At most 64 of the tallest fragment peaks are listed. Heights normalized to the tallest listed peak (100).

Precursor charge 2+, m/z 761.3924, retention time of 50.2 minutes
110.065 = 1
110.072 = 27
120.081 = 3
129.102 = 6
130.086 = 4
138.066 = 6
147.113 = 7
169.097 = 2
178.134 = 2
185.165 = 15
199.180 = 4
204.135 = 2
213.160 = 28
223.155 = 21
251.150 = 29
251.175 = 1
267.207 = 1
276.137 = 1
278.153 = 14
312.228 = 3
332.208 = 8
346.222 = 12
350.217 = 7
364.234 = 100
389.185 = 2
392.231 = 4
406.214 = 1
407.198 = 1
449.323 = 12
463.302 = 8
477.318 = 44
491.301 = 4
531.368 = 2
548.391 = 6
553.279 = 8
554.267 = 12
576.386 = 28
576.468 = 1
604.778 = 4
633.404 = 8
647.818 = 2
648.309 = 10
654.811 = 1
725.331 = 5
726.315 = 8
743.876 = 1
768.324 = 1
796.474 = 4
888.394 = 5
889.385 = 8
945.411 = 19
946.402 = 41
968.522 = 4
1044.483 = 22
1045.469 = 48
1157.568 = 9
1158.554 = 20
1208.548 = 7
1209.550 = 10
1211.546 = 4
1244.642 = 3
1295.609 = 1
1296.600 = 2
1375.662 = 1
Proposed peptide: LLHIVGYGDFQ[Deamidated]MK, high, 99%
Mods: deamidation on Q11 | Chemical formula: C71H108N16O19S
Ion assignments: 110.072: Imm-H, 120.081: Imm-F, 129.102: y1-H2O, 130.086: y1-NH3, 147.113: y1, 185.165: int(IV-CO), 199.180: a2, 213.160: int(IV), 223.155: int(LH-CO), 251.150: int(LH), 278.153: y2, 346.222: b3-H2O, 350.217: int(HIV), 364.234: b3, 389.185: y3-H2O, 407.198: y3, 449.323: a4, 463.302: int(LHIV), 477.318: b4, 548.391: a5, 554.267: y4, 576.386: b5, 633.404: b6, 648.309: y11(2+), 726.315: y6, 796.474: b7, 889.385: y7, 946.402: y8, 968.522: b9, 1045.469: y9, 1158.554: y10, 1244.642: b11, 1295.609: y11, 1375.662: b12

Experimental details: The sample was obtained from Homo sapiens. The sample was digested using trypsin. Fragmented by HCD.